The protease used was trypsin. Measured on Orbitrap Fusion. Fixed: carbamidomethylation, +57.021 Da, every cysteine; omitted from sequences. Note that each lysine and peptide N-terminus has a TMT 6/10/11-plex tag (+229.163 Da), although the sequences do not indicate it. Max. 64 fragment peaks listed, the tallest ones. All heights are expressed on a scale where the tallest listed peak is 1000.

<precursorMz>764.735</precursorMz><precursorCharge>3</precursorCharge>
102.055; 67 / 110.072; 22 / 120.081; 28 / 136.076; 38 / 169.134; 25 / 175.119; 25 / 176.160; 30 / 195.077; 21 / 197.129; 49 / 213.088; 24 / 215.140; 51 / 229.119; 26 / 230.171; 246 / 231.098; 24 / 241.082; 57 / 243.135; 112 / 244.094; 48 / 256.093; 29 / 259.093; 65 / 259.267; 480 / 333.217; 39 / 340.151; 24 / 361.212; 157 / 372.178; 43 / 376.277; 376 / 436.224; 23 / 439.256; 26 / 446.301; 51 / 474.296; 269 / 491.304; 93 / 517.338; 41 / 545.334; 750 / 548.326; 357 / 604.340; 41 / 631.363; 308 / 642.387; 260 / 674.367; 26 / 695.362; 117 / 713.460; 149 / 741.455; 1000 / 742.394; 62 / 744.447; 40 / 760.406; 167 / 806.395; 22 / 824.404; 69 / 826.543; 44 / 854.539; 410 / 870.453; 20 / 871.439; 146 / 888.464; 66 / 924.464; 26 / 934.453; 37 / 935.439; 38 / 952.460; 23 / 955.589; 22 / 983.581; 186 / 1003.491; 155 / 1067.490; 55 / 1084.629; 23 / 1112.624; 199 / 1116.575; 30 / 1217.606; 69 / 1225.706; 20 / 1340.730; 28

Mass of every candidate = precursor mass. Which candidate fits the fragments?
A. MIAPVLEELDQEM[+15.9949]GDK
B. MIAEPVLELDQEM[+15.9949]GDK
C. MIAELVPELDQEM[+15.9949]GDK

Option A: MIAPVLEELDQEM[+15.9949]GDK. Matched b and y ion counts: 17 for A, 15 for B and 15 for C.

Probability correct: 0.99
Assignments:
  102.06 imm E
  169.13 internal-PV-28
  197.13 internal-PV
  215.14 internal-LE-28
  229.12 internal-LD
  230.17 whole tag
  231.10 internal-EE-28
  241.08 internal-EE-18
  243.14 internal-LE
  244.09 internal-DQ
  259.09 internal-EE
  333.22 a1
  361.21 b1
  372.18 internal-LEE
  376.28 y1
  439.26 internal-PVLE
  446.30 a2
  474.30 b2
  491.30 y2
  517.34 a3
  545.33 b3
  548.33 y3
  631.36 y4-64
  642.39 b4
  695.36 y4
  713.46 a5
  741.46 b5
  760.41 y5-64
  806.40 y5-18
  824.40 y5
  826.54 a6
  854.54 b6
  888.46 y6-64
  934.45 y6-18
  935.44 y6-17
  952.46 y6
  955.59 a7
  983.58 b7
  1003.49 y7-64
  1067.49 y7
  1084.63 a8
  1112.62 b8
  1116.58 y8-64
  1225.71 b9
  1340.73 b10